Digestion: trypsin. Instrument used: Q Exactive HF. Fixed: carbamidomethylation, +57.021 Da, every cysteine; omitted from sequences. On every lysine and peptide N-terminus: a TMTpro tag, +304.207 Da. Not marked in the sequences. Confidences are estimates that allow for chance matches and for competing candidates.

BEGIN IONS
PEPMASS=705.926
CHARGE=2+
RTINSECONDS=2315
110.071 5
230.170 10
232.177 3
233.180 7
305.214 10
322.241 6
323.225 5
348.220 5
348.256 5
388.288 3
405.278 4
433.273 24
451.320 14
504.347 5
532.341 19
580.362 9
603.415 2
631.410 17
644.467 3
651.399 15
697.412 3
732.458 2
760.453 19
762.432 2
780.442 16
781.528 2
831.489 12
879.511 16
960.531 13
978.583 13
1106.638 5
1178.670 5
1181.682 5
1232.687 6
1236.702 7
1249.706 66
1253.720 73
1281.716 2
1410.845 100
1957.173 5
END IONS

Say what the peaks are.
{"y1": 451.320, "y2": 580.362, "y3": 651.399, "y4": 780.442, "y5": 879.511, "y6": 978.583, "b1": 433.273, "b2": 532.341, "b3": 631.410, "b4": 760.453, "b5": 831.489, "b6": 960.531, "y4-H2O": 762.432, "a1": 405.278, "a2": 504.347, "a3": 603.415, "a4": 732.458, "precursor-NH3^2": 697.412, "precursor": 1410.845, "whole tag": 305.214}

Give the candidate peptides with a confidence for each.
QVVEAEK (prob. 99%)